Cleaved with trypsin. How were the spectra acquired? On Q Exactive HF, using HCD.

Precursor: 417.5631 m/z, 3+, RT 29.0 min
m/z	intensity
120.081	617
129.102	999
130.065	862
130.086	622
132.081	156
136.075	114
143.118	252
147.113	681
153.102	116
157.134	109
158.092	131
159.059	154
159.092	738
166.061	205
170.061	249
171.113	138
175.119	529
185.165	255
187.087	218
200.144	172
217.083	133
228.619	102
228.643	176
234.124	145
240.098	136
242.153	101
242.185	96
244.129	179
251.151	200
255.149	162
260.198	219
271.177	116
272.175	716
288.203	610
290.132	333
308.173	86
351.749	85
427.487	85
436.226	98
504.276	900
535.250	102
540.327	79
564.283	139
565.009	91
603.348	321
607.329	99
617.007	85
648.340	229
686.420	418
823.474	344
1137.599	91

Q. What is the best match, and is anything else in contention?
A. KDGFSLVSEIR
Reliability: firm

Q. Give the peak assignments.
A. {"y1": 175.12, "y2": 288.20, "y4": 504.28, "y5": 603.35, "b2": 244.13, "b5": 535.25, "b6": 648.34, "y1-NH3": 158.09, "y2-NH3": 271.18, "F immonium": 120.08}

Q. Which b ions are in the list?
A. b2, b5 and b6.

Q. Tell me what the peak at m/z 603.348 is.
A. You are looking at y5 at m/z 603.348, which corresponds to the last 5 residues (VSEIR), charge 1+.